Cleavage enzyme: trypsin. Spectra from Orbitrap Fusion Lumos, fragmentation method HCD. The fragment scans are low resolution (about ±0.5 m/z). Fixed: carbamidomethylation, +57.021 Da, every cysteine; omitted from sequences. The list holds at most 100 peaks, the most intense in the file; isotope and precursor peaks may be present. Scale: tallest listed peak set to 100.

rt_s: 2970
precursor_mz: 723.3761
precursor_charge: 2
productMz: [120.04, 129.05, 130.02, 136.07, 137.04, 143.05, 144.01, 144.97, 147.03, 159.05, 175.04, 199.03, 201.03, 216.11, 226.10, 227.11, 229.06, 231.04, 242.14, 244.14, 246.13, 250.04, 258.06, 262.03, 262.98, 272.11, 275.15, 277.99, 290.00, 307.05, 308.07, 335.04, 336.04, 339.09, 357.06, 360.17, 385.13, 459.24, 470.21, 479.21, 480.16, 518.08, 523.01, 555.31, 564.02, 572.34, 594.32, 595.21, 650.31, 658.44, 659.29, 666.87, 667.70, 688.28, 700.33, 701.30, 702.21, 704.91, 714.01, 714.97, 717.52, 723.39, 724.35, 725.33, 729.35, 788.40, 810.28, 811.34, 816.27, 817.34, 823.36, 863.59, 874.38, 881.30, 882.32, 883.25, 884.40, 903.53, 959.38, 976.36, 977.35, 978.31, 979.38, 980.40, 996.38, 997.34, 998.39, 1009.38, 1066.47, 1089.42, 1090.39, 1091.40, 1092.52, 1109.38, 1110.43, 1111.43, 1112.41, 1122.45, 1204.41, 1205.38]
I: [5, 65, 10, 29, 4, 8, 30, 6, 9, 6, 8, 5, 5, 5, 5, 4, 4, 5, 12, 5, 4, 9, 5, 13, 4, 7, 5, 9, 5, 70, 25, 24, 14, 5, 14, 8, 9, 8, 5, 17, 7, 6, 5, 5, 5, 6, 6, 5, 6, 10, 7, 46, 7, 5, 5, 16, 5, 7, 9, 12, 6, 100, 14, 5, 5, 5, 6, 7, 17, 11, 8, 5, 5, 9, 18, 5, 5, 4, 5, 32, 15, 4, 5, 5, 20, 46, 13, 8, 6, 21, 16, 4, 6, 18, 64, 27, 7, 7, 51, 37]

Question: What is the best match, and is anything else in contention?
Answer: IKDLCDELVNAR
Match confidence: 0.99
Alternative assignments: none found

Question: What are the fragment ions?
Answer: y1 (175.04), y2-NH3 (229.06), b2 (242.14), y2 (246.13), b3-H2O (339.09), b3 (357.06), y3 (360.17), y4 (459.24), b4 (470.21), y5-NH3 (555.31), y5 (572.34), y11 2+ (666.87), y6 (701.30), y6 isotope (702.21), y7 (816.27), y7 isotope (817.34), b7 (874.38), y8 (976.36), y8 isotope (977.35), y9 (1089.42), y9 isotope (1090.39), y10 (1204.41), y10 isotope (1205.38)

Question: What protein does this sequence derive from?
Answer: Uncharacterized protein (A0A913WWE5), residues 2160 to 2171.